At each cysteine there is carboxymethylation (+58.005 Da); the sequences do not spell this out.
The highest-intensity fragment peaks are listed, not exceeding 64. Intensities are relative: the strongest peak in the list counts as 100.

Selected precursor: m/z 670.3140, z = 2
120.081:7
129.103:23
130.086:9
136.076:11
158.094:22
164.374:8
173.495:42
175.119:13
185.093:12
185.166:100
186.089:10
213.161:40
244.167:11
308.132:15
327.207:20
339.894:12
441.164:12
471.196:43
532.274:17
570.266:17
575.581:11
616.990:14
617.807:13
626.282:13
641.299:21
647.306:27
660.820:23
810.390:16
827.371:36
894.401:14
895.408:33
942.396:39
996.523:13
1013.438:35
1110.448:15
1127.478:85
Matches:
1) LVNADGEAVYCK (almost certain)
PTMs: only the fixed ones; Molecular formula: C57H90N14O21S; Mass error: +0.7 ppm; Share of listed intensity explained: 63%; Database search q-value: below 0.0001; Protein match: Catalase (Cat, P24270); Organism: Mus musculus; Residues whose order the peaks leave open: L1-V2, G6-E7, C11-K12
Interpreted peaks:
120.081:7 n/a
129.103:23 y1-H2O
130.086:9 y1-NH3
136.076:11 imm. Y
158.094:22 int. NA-CO
164.374:8 n/a
173.495:42 n/a
175.119:13 n/a
185.093:12 n/a
185.166:100 a2
186.089:10 int. NA
213.161:40 b2
244.167:11 n/a
308.132:15 y2
327.207:20 b3
339.894:12 n/a
441.164:12 n/a
471.196:43 y3
532.274:17 n/a
570.266:17 y4
575.581:11 n/a
616.990:14 n/a
617.807:13 n/a
626.282:13 n/a
641.299:21 y5
647.306:27 n/a
660.820:23 n/a
810.390:16 n/a
827.371:36 y7
894.401:14 n/a
895.408:33 n/a
942.396:39 y8
996.523:13 n/a
1013.438:35 y9
1110.448:15 y10-NH3
1127.478:85 y10

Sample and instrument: The sample under study is from Mus musculus. Recorded for this sample: material: CD4+ T cells. Digest: trypsin. Data acquired on Orbitrap Fusion.